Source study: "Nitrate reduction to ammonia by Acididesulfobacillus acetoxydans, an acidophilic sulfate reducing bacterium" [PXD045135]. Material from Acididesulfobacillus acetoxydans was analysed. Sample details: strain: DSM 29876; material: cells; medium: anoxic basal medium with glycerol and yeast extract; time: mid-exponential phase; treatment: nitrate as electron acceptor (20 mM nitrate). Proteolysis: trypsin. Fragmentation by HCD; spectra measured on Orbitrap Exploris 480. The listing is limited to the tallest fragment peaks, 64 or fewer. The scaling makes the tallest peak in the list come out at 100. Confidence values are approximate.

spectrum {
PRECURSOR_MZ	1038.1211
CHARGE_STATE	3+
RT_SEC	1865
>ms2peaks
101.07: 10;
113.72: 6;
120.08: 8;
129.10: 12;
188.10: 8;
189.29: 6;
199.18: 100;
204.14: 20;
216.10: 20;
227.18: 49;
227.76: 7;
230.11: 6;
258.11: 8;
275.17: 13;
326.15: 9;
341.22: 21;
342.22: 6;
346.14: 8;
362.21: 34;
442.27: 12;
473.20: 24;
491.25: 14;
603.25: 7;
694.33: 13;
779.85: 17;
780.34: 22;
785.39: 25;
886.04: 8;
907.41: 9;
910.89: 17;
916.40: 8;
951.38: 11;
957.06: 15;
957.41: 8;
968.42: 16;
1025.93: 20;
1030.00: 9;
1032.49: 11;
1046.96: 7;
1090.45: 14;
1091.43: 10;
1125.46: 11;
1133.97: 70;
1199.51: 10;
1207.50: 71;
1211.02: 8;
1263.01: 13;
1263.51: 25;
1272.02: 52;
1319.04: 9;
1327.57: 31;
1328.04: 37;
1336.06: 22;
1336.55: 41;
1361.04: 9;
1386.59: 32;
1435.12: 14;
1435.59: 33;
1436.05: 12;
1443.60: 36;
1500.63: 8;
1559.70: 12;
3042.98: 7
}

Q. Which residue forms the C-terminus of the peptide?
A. K = lysine.

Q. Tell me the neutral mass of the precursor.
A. In daltons, 3111.341, from (m/z − 1.00728) × 3.

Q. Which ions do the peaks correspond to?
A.
199.18 → a2
1207.50 → y21²⁺
1133.97 → y20²⁺
1272.02 → y22²⁺
227.18 → b2
1336.55 → y23²⁺+i
1443.60 → y25²⁺
362.21 → y4
1386.59 → y24²⁺
1263.51 → y22-NH3²⁺
785.39 → y7
473.20 → internal-NTQE
1336.06 → y23²⁺
341.22 → b3
204.14 → y2
1025.93 → y18²⁺
216.10 → internal-NT
779.85 → y14²⁺
910.89 → y16²⁺
968.42 → y17²⁺
1090.45 → y19²⁺
491.25 → y5
1263.01 → y22-H2O²⁺
275.17 → y3
442.27 → b4
129.10 → y1-H2O
1125.46 → y20-NH3²⁺
101.07 → Q immonium
188.10 → internal-NT-CO
120.08 → F immonium
258.11 → internal-QE
230.11 → internal-TQ

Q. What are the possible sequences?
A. IINTQEFSEDDFDGDDRNTDFFESAGK (firm)

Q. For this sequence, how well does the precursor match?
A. Calculation gives m/z 1038.1145, hence an error of +6.3 ppm.